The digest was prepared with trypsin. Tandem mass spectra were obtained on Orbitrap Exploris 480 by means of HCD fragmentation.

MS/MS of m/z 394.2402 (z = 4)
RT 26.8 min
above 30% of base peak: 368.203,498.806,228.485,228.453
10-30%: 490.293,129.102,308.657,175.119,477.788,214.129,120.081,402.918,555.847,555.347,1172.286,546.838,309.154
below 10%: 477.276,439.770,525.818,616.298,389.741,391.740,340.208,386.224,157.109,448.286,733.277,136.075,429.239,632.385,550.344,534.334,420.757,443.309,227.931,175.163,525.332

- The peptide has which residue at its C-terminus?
  Arginine, symbol R.

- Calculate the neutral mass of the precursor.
  Multiplying (m/z − 1.00728) by 4 gives a neutral mass of 1572.932 Da.

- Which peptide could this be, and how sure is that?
  RGPGPLTLTRPRPR, 99%

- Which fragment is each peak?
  {"157.109": "y1-H2O", "175.119": "y1", "214.129": "b2", "309.154": "int GPGP", "340.208": "a4", "368.203": "b4", "389.741": "precursor-H2O++++", "391.740": "y6++", "402.918": "y10+++", "439.770": "y7-NH3++", "448.286": "y7++", "490.293": "y8-NH3++", "498.806": "y8++", "525.332": "y4", "546.838": "y9-NH3++", "555.347": "y9++", "555.847": "y9++ M+1", "632.385": "y11++"}

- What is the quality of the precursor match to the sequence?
  -0.5 ppm, based on a calculated m/z of 394.2404.